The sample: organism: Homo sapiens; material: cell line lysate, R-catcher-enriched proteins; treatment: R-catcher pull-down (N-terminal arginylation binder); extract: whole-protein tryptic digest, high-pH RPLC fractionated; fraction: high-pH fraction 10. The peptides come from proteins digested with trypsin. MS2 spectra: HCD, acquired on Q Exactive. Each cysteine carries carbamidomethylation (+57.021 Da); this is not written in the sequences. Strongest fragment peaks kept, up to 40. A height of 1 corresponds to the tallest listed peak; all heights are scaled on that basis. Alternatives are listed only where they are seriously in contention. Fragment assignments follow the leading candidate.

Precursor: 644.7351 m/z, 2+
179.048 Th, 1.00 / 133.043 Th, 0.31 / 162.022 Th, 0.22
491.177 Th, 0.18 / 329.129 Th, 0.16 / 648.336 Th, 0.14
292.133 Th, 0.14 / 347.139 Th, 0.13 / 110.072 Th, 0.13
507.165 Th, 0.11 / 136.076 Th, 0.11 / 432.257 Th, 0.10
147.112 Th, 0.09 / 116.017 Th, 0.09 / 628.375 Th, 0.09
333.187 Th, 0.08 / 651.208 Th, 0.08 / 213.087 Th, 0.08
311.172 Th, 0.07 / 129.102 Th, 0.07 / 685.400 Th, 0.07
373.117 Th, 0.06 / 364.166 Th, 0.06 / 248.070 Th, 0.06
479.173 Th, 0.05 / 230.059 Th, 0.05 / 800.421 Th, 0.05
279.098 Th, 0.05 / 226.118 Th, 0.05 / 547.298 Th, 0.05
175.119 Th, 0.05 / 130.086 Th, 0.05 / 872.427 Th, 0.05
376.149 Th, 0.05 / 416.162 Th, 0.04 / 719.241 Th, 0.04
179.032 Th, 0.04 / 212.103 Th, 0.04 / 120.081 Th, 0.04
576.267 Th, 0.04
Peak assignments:
| m/z | ion |
|---|---|
| 179.05 | y1 +C |
| 292.13 | y2 +L |
| 248.07 | b2 +CS |
| 347.14 | b3 +V |
| 507.17 | b4 +C |
| 230.06 | b2-H2O |
| 329.13 | b3-H2O |
| 133.04 | a1 |
| 479.17 | a4 |
| 213.09 | int. PD |
| 279.10 | int. DY |
| 373.12 | int. CPD |
| 376.15 | int. PDY |
| 491.18 | int. PDYD |
| 136.08 | Y immonium |
Hits: {"CSVCPDYDLC": "99%"}
Modifications: only the fixed ones
Formula: C51H77N13O20S3